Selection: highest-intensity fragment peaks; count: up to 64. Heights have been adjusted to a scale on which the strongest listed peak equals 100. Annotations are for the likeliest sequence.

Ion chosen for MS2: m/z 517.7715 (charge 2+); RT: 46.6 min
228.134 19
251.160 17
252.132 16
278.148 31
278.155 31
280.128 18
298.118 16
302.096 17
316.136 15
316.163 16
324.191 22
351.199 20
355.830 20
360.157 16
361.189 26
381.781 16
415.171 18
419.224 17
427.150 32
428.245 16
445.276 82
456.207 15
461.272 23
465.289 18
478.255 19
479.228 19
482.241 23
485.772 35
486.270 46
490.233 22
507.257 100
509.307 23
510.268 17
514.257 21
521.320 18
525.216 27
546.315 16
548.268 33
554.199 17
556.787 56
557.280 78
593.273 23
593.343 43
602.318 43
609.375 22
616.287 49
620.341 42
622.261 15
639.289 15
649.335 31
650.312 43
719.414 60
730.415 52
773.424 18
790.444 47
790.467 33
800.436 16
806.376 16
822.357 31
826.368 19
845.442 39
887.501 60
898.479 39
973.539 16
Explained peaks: y2 +MK at 278.155, y4 +QT at 507.257, y5 +L at 620.341, y6 +V at 719.414, y7 +A at 790.444, y8 +P at 887.501, b3 +M(+15.99)PA at 316.136, y3-H2O at 361.189, y4-NH3 at 490.233, y6-H2O++ at 351.199, y7-NH3 at 773.424, b3-CH4SO at 252.132, b3-H2O at 298.118, b5-H2O at 510.268, parent-CH4SO++ at 485.772, int(PAVLQ) at 509.307
Interpretation: M(+15.99)PAVLQTMK
Estimated probability: 0.99
PTMs: oxidation on M1
Calculated mass: 1033.5300 Da
Precursor mass error: -1.5 ppm
Explained intensity: 29%
Bonds covered: 6 of 8
Precursor neutral mass: 1033.528 Da

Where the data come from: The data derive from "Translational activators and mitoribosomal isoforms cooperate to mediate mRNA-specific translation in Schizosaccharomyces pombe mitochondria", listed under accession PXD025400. Derived from Schizosaccharomyces pombe 927. Conditions of this sample: material: mitochondria; extract: anti-cMyc immunoprecipitate. Protein digestion was performed with trypsin. Data acquired on timsTOF Pro.